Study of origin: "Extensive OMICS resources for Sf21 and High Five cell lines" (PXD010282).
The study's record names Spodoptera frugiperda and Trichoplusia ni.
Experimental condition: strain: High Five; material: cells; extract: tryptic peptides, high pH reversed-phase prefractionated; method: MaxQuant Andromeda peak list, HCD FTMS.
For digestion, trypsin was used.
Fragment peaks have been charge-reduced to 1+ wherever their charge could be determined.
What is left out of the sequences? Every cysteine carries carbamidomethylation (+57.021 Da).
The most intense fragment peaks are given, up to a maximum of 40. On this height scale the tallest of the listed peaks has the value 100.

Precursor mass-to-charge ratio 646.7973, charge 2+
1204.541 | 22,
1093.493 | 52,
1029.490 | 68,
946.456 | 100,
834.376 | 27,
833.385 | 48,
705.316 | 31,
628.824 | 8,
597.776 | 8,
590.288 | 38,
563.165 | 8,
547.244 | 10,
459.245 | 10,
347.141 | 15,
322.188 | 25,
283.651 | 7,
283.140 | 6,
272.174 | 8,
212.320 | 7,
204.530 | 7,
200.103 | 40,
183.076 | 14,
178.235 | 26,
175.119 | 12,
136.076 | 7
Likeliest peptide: AQM(ox)LQDMHFR
Estimated probability: 0.99
Theoretical neutral mass: 1291.5802 Da
Precursor mass error: -0.1 ppm
Matched intensity: 70%
Bonds covered: 7 of 9
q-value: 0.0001
Identified fragments:
1204.541 | 22 "none",
1093.493 | 52 "y8",
1029.490 | 68 "y8-CH4SO",
946.456 | 100 "y7",
834.376 | 27 "none",
833.385 | 48 "none",
705.316 | 31 "y5",
628.824 | 8 "none",
597.776 | 8 "none",
590.288 | 38 "y4",
563.165 | 8 "none",
547.244 | 10 "y8^2",
459.245 | 10 "y3",
347.141 | 15 "b3",
322.188 | 25 "y2",
283.651 | 7 "none",
283.140 | 6 "b3-CH4SO",
272.174 | 8 "none",
212.320 | 7 "none",
204.530 | 7 "none",
200.103 | 40 "b2",
183.076 | 14 "b2-NH3",
178.235 | 26 "none",
175.119 | 12 "y1",
136.076 | 7 "none"